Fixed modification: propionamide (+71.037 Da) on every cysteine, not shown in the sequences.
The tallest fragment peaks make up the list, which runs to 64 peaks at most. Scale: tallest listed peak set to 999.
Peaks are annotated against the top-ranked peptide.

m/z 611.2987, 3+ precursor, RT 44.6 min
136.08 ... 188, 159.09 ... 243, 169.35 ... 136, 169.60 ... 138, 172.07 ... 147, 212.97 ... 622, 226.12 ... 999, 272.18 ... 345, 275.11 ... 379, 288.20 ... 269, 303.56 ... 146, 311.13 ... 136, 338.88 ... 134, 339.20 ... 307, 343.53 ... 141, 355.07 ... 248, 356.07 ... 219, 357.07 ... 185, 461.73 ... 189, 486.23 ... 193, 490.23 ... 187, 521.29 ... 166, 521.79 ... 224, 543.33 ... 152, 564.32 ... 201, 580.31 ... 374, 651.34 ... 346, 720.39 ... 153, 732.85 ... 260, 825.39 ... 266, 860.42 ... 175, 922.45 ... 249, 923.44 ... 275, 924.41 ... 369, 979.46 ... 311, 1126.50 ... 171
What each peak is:
mz,ion
288.20,y2 +IR
580.31,y4 +YE
651.34,y5 +A
825.39,y6 +C
922.45,y7 +P
461.73,y7++
979.46,y8 +G
490.23,y8++
1126.50,y9 +M(ox)
732.85,y12++ +PLQ
339.20,internal-QPL
136.08,Y immonium
Candidates, best first:
1. AAPQPLQM(ox)GPCAYEIR [confident, 99%]
Modifications: oxidation on M8
Calculated mass: 1830.8757 Da
Backbone bonds with an ion: 8 of 15
From protein: Coiled-coil-helix-coiled-coil-helix domain containing 10 (CHCHD10, A0AAA9SC92)
Position in protein: 93-108
Protein's organism: Bos taurus
Order taken from the database: A1-Q4, P5-Q7, Y13-E14, I15-R16

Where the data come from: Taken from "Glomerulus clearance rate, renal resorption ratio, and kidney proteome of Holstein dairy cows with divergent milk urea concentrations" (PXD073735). The sample was prepared from Bos taurus. Conditions of this sample: strain: German Holstein; material: kidney cortex and medulla; medium: total mixed ration, 15% crude protein. The proteins had been digested by trypsin. For these measurements the instrument was Q Exactive HF.